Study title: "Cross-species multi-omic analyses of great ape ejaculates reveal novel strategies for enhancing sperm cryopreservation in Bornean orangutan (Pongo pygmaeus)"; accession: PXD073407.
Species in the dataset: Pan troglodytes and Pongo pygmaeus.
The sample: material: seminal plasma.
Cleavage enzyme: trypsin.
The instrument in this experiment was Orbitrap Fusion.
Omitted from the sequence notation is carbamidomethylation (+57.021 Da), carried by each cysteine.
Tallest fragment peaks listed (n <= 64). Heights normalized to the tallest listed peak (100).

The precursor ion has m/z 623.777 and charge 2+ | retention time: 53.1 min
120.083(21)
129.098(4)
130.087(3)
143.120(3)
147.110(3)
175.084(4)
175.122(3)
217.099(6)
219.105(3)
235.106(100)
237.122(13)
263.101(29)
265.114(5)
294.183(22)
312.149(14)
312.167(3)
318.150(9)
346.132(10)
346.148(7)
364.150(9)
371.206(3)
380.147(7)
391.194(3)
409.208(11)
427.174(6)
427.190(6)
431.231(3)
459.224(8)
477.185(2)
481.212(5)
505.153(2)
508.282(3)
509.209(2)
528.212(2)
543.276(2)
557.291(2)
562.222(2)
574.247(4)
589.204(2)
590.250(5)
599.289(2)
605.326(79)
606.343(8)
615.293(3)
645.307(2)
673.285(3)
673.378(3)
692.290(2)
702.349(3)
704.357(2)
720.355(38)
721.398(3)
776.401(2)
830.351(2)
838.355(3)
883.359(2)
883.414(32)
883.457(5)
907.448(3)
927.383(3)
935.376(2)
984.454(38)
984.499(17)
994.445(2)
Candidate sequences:
1. DFTYDPVDFK (confidence 99%)
PTMs: none; Elemental formula: C59H79N11O19; Intensity explained: 69%; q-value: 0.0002; Source protein: MGAM isoform 4 (MGAM, A0A6D2X6L1); Species: Pan troglodytes; Stretches of unproven order: D1-F2
Matched peaks: 120.083 = imm(F), 130.087 = y1-NH3, 147.110 = y1, 235.106 = a2, 263.101 = b2, 294.183 = y2, 346.132 = b3-H2O, 364.150 = b3, 391.194 = y3-H2O, 409.208 = y3, 459.224 = PVDF internal, 508.282 = y4, 509.209 = b4-H2O, 605.326 = y5, 702.349 = y6-H2O, 720.355 = y6, 838.355 = b7, 883.414 = y7, 935.376 = b8-H2O, 984.454 = y8